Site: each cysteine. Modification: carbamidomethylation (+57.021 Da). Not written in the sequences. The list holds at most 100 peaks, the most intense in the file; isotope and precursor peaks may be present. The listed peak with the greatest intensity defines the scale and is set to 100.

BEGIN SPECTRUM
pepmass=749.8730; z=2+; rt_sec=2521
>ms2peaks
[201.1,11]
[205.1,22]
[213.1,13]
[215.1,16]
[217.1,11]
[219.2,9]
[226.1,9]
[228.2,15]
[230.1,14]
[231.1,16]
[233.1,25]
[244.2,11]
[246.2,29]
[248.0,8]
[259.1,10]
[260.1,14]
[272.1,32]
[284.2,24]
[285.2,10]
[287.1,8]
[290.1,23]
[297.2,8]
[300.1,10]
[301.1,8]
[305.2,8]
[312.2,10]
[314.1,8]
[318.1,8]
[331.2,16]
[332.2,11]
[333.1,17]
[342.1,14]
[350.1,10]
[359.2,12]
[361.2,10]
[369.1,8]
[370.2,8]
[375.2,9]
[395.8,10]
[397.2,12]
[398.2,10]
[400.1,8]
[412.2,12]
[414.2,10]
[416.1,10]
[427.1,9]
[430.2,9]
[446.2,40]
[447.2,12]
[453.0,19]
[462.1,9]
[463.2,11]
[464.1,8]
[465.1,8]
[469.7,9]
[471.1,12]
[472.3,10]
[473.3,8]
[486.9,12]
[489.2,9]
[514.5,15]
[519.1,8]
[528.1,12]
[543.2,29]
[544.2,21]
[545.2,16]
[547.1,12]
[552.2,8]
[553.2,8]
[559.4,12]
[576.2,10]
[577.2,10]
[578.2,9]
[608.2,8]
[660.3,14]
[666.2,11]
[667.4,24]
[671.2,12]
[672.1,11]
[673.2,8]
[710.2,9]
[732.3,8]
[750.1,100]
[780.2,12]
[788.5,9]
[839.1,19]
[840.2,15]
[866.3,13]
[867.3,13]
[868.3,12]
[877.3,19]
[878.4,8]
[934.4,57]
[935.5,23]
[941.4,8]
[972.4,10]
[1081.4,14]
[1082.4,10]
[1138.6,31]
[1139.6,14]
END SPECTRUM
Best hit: MTGAGFGGCTISIVK, probability 99%
Mods: only the fixed ones; Chemical formula: C64H107N17O20S2; Monoisotopic mass: 1497.7320 Da; Precursor mass error: -0.3 ppm; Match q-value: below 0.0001; Organism: Bacillus subtilis; Neutral mass: 1497.731 Da; Stretches of unproven order: M1-T2, G8-C9, V14-K15
Labelled peaks:
ion	m/z
a2	205.1
b2-H2O	215.1
y2-H2O	228.2
b2	233.1
y2	246.2
b3-H2O	272.1
b3	290.1
y3	359.2
b4	361.2
b5-H2O	400.1
y4	446.2
y4 iso1	447.2
b6-H2O	547.1
y5	559.4
y6	660.3
b9	839.1
y8	877.3
y8 iso1	878.4
y9	934.4
y9 iso1	935.5
y10	1081.4
y10 iso1	1082.4
y11	1138.6
y11 iso1	1139.6

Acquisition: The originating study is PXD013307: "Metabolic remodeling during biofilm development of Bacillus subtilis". The sample material stems from Bacillus subtilis subsp. subtilis NCIB 3610 = ATCC 6051 = DSM 10. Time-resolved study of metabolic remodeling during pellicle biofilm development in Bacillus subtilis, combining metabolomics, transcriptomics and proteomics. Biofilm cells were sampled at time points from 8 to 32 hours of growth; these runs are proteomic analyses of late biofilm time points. Recorded for this sample: strain: NCIB 3610; material: pellicle biofilm cells; time: 32 h. The protein sample was treated with trypsin for digestion. Dissociation method: HCD. Expect fragment mass errors of up to 0.5 m/z.